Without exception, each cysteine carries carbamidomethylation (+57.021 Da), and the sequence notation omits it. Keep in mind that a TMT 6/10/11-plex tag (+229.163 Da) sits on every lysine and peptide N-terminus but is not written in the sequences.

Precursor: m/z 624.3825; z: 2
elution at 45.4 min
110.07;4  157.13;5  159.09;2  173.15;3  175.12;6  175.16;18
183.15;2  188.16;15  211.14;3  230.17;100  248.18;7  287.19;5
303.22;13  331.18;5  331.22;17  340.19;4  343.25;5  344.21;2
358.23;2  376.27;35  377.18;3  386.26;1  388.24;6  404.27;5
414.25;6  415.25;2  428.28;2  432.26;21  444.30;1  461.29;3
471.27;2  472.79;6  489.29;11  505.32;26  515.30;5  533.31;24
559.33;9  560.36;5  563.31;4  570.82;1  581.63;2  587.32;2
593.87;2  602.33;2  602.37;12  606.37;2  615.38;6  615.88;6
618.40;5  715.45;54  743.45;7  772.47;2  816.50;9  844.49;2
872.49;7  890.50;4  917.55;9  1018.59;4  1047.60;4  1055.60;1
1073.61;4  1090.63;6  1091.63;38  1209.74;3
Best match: TTTPLEK
Chance of being right: 99%
Other candidates: none found
Modified residues: only the fixed ones | Chemical formula: C50[13C]8H100N10[15N]2O17 | Calculated monoisotopic mass: 1246.7538 Da | Precursor mass error: -2.7 ppm | Taxon: Mus musculus | Neutral mass: 1246.750 Da | Residues the ladder does not order: none
Ion assignments: 230.17 (cleaved tag), 715.45 (y4), 376.27 (y1), 505.32 (y2), 533.31 (b3), 432.26 (b2), 331.22 (b1), 303.22 (a1), 917.55 (y6), 816.50 (y5), 872.49 (b6), 743.45 (b5), 414.25 (b2-H2O), 615.88 (p-H2O^2+ isotope), 615.38 (p-H2O^2+), 515.30 (b3-H2O), 618.40 (y3), 404.27 (a2), 340.19 (internal-PLE), 211.14 (internal-PL), 358.23 (y4^2+), 183.15 (internal-PL-CO), 844.49 (a6)

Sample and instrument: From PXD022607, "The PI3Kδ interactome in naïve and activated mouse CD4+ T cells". The origin of the sample is Mus musculus. The sample: material: CD4+ T cell blasts; extract: streptavidin affinity purification; mixed: p110δ-AviTag vs control pull-down, unstimulated vs TCR-stimulated. Proteolytic enzyme: trypsin. Acquired on Q Exactive Plus with HCD.